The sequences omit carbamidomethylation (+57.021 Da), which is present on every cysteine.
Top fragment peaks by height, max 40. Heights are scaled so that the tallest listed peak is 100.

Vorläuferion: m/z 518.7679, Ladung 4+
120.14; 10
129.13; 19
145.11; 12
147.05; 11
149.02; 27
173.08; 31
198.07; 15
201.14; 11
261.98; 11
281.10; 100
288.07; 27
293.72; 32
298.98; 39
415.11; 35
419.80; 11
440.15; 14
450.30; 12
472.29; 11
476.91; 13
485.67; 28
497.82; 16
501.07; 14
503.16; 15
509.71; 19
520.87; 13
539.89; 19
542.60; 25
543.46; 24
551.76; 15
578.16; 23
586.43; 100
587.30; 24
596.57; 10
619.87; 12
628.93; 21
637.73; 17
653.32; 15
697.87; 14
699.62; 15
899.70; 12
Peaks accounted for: y1 (147.05), y2 (261.98), y5 (586.43), y5++ (293.72), y8 (899.70), y8++ (450.30), y19+++ (653.32), b2 (173.08), b3 (288.07), b11++ (551.76), b13++ (637.73), y1-H2O (129.13), b13-H2O++ (628.93), a2 (145.11), b5 or y4-NH3 (472.29), y6 or y13-H2O++ (699.62)
Possible peptides:
1. N[+0.9840]GDPSKGETNTATVLPVKDK, 98%
Chemical formula: C87H146N24O34
Error: -0.4 ppm
Backbone bonds with an ion: 9 of 19
Observed mass: 2071.042 Da

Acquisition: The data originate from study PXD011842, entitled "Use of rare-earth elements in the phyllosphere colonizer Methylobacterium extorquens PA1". Biological source: Methylorubrum extorquens PA1. Experimental condition: strain: PA1; material: bacterial cells; setting: in planta (Arabidopsis thaliana phyllosphere). The digesting enzyme was trypsin. Acquisition: HCD on Orbitrap Fusion. MS2 resolution: low (0.5 m/z tolerance).